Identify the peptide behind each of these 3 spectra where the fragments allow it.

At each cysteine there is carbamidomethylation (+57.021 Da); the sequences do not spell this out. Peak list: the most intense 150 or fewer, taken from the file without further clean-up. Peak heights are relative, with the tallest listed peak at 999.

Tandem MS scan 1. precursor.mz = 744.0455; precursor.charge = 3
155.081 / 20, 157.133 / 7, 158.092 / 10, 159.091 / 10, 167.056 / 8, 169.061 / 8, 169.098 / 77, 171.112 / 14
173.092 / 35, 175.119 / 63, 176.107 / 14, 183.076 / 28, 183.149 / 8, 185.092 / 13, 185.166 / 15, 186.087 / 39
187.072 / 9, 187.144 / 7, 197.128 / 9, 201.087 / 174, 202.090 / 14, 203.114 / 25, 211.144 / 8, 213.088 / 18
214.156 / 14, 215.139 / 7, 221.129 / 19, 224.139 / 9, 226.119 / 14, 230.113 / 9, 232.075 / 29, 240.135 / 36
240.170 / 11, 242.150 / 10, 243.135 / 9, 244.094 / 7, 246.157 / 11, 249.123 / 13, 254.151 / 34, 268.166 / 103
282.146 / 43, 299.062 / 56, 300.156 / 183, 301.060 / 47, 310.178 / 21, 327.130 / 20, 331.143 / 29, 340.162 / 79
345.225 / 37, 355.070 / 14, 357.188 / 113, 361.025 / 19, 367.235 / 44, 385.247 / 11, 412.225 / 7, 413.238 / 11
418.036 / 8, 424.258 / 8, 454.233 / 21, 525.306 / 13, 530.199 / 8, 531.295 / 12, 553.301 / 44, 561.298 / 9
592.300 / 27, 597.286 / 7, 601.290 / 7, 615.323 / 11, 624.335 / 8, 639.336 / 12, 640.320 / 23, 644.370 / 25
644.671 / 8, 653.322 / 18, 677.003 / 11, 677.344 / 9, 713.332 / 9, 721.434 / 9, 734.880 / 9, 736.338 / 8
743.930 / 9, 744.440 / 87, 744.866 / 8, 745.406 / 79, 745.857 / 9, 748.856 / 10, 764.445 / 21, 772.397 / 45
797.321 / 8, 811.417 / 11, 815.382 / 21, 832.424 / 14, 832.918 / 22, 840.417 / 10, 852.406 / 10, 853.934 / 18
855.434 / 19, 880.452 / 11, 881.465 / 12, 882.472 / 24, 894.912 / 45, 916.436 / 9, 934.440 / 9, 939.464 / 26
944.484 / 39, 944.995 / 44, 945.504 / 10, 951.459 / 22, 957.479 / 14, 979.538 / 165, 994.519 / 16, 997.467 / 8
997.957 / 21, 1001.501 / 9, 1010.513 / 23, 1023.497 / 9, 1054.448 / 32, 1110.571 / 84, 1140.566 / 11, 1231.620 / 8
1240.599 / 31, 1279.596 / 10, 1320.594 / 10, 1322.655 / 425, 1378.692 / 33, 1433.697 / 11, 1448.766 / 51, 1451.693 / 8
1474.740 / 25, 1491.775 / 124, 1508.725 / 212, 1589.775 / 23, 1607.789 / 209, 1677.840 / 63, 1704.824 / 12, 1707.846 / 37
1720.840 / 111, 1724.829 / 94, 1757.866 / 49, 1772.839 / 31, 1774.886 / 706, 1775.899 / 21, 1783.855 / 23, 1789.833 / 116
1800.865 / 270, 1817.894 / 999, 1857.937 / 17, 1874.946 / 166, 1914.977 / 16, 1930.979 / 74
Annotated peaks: 158.092: y1-17, 173.092: a2, 175.119: y1, 183.076: b2-18, 201.087: b2, 202.090: b2 isotope, 268.166: LPG internal, 282.146: b3-18, 300.156: b3, 327.130: PGGD internal, 367.235: VLPG internal, 385.247: a4, 413.238: b4, 624.335: b7, 764.445: y6, 815.382: b16(2+), 852.406: y16-17(2+), 957.479: y18-17(2+), 1378.692: y12, 1474.740: y13-17, 1491.775: y13, 1589.775: y14-17, 1720.840: y16, 1800.865: y17-17, 1817.894: y17, 1930.979: y18
Ranked matches:
- EAVLPGGDIGGNRDDYAAK[+43.0058]LR (0.65)
- something else (0.35)

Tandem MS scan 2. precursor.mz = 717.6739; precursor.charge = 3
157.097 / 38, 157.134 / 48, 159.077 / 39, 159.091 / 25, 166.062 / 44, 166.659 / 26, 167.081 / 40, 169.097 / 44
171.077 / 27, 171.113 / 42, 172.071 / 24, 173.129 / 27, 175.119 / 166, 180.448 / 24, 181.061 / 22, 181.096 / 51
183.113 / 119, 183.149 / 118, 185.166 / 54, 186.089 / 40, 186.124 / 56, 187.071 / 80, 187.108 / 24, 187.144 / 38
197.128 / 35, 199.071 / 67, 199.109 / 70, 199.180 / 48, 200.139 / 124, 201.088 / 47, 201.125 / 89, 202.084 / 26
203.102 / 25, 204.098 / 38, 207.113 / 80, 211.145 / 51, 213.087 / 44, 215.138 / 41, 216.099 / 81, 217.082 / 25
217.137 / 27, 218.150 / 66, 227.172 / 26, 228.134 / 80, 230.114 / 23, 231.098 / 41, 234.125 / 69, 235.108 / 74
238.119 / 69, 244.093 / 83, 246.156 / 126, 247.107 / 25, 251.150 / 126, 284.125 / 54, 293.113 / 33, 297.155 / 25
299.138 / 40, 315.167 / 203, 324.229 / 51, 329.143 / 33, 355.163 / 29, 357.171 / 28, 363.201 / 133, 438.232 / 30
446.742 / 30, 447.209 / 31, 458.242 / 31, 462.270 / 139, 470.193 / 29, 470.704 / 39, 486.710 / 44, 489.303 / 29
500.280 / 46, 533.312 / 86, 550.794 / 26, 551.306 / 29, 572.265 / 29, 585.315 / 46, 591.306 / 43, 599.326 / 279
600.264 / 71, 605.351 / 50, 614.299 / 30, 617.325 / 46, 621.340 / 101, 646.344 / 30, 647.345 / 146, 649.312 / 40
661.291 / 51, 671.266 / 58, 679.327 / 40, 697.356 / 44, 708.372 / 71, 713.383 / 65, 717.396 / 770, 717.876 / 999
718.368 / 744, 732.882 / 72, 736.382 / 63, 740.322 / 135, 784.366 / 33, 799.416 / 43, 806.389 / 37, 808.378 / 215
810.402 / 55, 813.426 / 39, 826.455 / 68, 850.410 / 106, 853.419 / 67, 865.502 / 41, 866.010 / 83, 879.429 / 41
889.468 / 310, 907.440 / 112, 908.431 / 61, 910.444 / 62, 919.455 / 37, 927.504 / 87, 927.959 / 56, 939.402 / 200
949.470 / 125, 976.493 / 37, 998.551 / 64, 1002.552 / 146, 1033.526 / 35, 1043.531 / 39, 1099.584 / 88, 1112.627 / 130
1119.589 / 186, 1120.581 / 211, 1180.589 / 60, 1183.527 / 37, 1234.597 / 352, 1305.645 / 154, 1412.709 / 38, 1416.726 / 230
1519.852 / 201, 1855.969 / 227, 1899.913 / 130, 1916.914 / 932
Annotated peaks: 175.119: y1, 207.113: a2, 235.108: b2, 299.138: SPN internal, 363.201: y3, 462.270: y4, 599.326: y5, 826.455: y7, 853.419: y16(2+), 910.444: y17(2+), 927.504: y8, 998.551: y9, 1099.584: y10, 1899.913: y18-17, 1916.914: y18
Ranked matches:
- FSPNAAN[+0.9840]SDFTATNIHVTSR (0.80)
- FSPN[+0.9840]AANSDFTATNIHVTSR (0.10)
From protein: UDP-N-acetylmuramoyl-tripeptide--D-alanyl-D-alanine ligase (murF, A0A7H8U9D9)

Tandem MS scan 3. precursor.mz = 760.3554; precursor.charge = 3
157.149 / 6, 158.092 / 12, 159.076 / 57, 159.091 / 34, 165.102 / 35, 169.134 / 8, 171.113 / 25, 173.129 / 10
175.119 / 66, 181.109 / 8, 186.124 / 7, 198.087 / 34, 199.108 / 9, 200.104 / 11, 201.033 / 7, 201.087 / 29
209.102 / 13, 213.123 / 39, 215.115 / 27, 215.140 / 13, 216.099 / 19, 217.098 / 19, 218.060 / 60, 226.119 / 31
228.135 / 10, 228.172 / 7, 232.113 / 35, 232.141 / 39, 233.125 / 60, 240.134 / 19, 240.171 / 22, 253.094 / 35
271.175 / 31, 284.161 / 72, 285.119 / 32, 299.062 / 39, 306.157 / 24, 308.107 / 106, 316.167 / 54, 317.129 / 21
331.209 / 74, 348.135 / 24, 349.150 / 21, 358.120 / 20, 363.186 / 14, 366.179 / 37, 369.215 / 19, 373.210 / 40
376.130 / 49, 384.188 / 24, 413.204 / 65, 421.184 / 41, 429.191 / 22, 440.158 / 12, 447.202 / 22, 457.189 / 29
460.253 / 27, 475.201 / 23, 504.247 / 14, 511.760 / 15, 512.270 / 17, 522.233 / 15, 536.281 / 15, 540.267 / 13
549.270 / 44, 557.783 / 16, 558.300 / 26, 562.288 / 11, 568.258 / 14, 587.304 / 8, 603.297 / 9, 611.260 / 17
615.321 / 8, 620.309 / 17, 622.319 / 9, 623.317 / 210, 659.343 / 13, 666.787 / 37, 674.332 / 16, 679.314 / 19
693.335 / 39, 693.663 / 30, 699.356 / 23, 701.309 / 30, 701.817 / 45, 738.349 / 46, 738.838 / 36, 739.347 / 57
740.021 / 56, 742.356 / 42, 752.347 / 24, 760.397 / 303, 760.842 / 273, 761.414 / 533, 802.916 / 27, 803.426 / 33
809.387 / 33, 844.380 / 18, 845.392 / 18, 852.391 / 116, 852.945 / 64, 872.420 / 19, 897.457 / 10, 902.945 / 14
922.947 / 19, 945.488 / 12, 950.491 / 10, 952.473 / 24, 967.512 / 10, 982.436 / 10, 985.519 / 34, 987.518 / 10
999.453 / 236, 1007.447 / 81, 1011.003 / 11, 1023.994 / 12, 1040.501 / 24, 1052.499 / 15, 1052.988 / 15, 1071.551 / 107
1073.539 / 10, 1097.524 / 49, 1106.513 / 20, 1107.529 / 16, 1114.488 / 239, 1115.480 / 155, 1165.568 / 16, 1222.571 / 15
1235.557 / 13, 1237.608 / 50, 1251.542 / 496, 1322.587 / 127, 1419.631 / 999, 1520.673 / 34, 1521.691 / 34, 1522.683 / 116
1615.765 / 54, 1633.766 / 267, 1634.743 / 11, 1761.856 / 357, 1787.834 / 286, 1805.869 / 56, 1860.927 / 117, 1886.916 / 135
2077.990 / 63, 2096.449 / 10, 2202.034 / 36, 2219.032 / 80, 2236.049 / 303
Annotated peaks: 158.092: y1-17, 159.076: b2, 171.113: TP-28 internal, 175.119: y1, 181.109: AH-28 internal, 198.087: b3-18, 199.108: TP internal, 209.102: AH internal, 215.115: y2-17, 215.140: IT internal, 216.099: b3, 218.060: GC internal, 232.141: y2, 253.094: HD internal, 271.175: VK[+43.0058] internal, 306.157: PAH internal, 317.129: GCV internal, 331.209: y3, 348.135: a4, 358.120: b4-18, 376.130: b4, 421.184: PAHD internal, 447.202: a5, 457.189: b5-18, 460.253: y4, 475.201: b5, 623.317: y5, 701.309: y12-18(2+), 701.817: y12-17(2+), 738.349: y6, 742.356: b7-17, 852.391: y7, 902.945: y15(2+), 952.473: y16(2+), 982.436: y8-17, 999.453: y8, 1052.499: y18-17(2+), 1052.988: b19(2+), 1114.488: y9, 1165.568: b11, 1251.542: y10, 1322.587: y11, 1419.631: y12, 1520.673: y13, 1615.765: y14-18, 1633.766: y14, 1787.834: y15-17, 1886.916: y16-17
Ranked matches:
- GTGCVK[+43.0058]ITPAHDFNDYEVGR (0.90)
Chemical formula: C97H147N29O33S | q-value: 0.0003

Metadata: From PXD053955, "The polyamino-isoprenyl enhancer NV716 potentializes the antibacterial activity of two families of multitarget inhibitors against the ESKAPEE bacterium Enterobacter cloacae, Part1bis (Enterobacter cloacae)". The sample derives from Enterobacter cloacae. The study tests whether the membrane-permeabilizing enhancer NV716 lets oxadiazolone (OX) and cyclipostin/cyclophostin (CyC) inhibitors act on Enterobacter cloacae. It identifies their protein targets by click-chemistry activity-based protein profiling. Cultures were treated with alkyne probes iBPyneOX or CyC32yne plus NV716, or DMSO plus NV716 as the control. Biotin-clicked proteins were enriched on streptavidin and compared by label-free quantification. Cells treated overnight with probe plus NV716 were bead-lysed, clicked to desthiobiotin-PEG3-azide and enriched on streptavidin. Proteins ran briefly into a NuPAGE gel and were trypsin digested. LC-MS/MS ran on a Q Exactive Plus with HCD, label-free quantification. Proteolytic enzyme: trypsin. The instrument in this experiment was Q Exactive Plus. The peak lists were processed by MaxQuant, which moves fragments of known charge to their 1+ m/z.